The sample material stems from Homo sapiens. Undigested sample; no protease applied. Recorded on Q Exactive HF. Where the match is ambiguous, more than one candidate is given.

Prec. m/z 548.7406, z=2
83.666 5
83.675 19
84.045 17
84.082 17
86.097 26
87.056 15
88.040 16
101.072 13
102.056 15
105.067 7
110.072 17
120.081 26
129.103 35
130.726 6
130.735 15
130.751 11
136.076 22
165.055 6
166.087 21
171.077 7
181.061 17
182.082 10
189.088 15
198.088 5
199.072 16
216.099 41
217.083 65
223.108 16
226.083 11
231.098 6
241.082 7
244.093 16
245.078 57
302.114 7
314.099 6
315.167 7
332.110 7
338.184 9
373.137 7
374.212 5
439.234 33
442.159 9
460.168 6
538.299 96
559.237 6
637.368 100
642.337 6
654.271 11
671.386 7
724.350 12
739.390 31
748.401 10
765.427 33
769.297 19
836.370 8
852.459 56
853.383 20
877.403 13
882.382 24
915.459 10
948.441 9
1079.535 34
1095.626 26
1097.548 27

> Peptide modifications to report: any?
No.

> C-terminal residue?
Phenylalanine [F].

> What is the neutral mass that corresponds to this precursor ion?
1095.467 Da [(m/z − 1.00728) × 2].

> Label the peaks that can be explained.
166.087: y1 | 223.108: y2 | 724.350: y6 | 853.383: y7 | 244.093: b2 | 373.137: b3 | 836.370: y7-NH3 | 226.083: b2-H2O | 87.056: a1 | 216.099: a2 | 84.045: imm E-H2O | 84.082: imm K-NH3 | 101.072: imm Q | 102.056: imm E | 120.081: imm F

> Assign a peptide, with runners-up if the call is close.
1. NEEKMQNGF - 98%
Likely interfering peptide: DESQVVTRY [z=2] - 182.082: y1 | 245.078: b2 | 332.110: b3 | 338.184: y2 | 439.234: y3 | 460.168: b4 | 538.299: y4 | 559.237: b5 | 637.368: y5 | 765.427: y6 | 852.459: y7 | 915.459: b8